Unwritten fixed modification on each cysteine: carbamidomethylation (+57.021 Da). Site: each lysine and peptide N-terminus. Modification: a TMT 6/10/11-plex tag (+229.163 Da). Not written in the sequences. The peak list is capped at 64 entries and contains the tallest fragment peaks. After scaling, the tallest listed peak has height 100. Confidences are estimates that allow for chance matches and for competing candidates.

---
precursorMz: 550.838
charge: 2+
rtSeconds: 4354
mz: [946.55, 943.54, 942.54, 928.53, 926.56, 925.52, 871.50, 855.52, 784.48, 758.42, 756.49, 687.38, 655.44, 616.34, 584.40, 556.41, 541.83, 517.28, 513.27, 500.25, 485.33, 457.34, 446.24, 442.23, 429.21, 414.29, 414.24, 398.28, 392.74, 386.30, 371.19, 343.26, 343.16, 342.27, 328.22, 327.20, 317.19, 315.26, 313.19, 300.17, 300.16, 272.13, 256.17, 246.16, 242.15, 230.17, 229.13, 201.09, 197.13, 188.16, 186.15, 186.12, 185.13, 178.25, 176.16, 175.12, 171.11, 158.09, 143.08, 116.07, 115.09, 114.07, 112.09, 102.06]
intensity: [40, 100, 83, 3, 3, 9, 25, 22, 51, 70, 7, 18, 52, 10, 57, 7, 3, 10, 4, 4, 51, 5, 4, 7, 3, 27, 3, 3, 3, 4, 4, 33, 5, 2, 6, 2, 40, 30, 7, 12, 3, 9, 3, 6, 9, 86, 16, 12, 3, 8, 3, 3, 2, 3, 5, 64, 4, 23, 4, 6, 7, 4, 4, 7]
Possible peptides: {"IAAVAEAAR": "99%"}
PTMs: only the fixed ones | Molecular formula: C45[13C]4H86N13[15N]O14 | Bonds covered: 8 of 8 | Neutral mass: 1099.661 Da
Fragment matches: 175.12 = y1, 246.16 = y2, 317.19 = y3, 446.24 = y4, 517.28 = y5, 616.34 = y6, 687.38 = y7, 758.42 = y8, 343.26 = b1, 414.29 = b2, 485.33 = b3, 584.40 = b4, 655.44 = b5, 784.48 = b6, 855.52 = b7, 926.56 = b8, 158.09 = y1-NH3, 229.13 = y2-NH3, 300.17 = y3-NH3, 429.21 = y4-NH3, 500.25 = y5-NH3, 315.26 = a1, 386.30 = a2, 457.34 = a3, 556.41 = a4, 756.49 = a6, 541.83 = precursor-H2O++, 115.09 = internal AA-CO, 143.08 = internal AA, 171.11 = internal AV, 201.09 = internal AE, 242.15 = internal AAV, 272.13 = internal AEA, 300.16 = internal VAE, 313.19 = internal AAVA, 343.16 = internal AEAA, 371.19 = internal AVAE, 102.06 = E immonium, 112.09 = R-NH3 immonium, 230.17 = whole tag

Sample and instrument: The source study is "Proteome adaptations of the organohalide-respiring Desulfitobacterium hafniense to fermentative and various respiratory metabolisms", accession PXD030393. Taxon: Desulfitobacterium hafniense DCB-2. Conditions of this sample: strain: DCB-2; material: cells; extract: OFF-Gel peptide fraction; fraction: 04. Digested with trypsin. Instrument: Orbitrap Fusion Lumos, HCD.